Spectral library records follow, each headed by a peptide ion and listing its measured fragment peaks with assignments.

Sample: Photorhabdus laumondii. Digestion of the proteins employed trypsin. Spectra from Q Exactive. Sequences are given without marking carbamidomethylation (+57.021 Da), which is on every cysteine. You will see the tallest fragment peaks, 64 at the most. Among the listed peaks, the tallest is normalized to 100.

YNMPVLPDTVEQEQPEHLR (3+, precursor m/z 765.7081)
169.134 19 int(PV-CO)
175.119 7 y1
197.129 38 int(PV)
213.087 3 int(PD)
233.092 14
243.134 3
245.132 5
250.119 10 a2
261.087 16 b2-NH3
276.171 3
278.114 100 b2
288.203 4 y2
310.213 19 int(PVL)
314.135 6 int(PDT)
316.128 5
328.169 8 int(MPV)
344.145 5
345.225 3
374.174 3
392.127 5 b3-NH3
409.154 7 b3
413.203 3 int(PDTV)
425.262 6 y3
441.253 4 int(MPVL)
487.260 3
491.214 3
542.242 4 int(PDTVE)
551.320 4
629.658 3 y16³⁺
651.358 33 y5
670.302 3 int(PDTVEQ)
683.339 4 y11²⁺
734.342 3
761.416 5
762.414 6
779.417 11 y6
780.395 6
780.874 8 y13-NH3²⁺
789.382 58 y13²⁺
837.417 3 y14-NH3²⁺
845.924 27 y14²⁺
875.504 3
893.958 3
895.458 4 y15²⁺
908.458 9 y7
918.464 3
919.467 5
927.405 3
935.478 3 y16-NH3²⁺
943.985 28 y16²⁺
1009.506 4 y17²⁺
1012.566 3
1017.535 3
1018.534 7
1019.520 3
1036.518 10 y8
1113.611 3
1147.566 3
1165.560 17 y9
1264.630 5 y10
1365.677 5 y11
1480.702 4 y12
1577.759 36 y13
1690.841 3 y14
Confidence in the match: 0.99

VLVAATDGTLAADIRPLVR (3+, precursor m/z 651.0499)
143.118 9 int(VA-CO)
169.133 3
171.113 13 int(VA)
173.092 3 int(AT)
175.119 16 y1
185.165 69 a2
195.088 3
197.129 5
201.123 3 int(DI-CO)
213.160 82 b2
229.118 4 int(DI)
239.114 7
239.176 2
242.150 9 int(VAA)
244.093 3
267.207 4
274.105 4 int(TDG)
284.197 7 int(LVA)
312.228 17 b3
341.188 4
355.234 7 int(LVAA)
357.178 3
377.258 34 y6²⁺
383.267 4 b4
414.703 3
420.202 3
470.230 4
484.324 9 y4
505.808 3 y9²⁺
541.269 12
562.356 4 y10²⁺
612.874 3 y11²⁺
641.386 59 y12²⁺
654.357 16
698.898 28 y13²⁺
715.315 15
740.413 3 y14-H2O²⁺
749.423 50 y14²⁺
753.509 24 y6
767.440 10
775.939 7 y15-H2O²⁺
784.942 61 y15²⁺
800.409 5
811.467 7
820.460 100 y16²⁺
828.401 19
831.440 3
851.516 2 y7-NH3
852.491 2
860.993 6 y17-H2O²⁺
869.995 69 y17²⁺
878.473 4
887.404 3
895.500 3
922.547 4 y8-NH3
926.534 3 y18²⁺
941.484 3
986.477 2
993.587 4 y9-NH3
1006.595 4
1010.515 9
1056.517 3
1123.625 4
1184.570 5
Confidence in the match: 0.99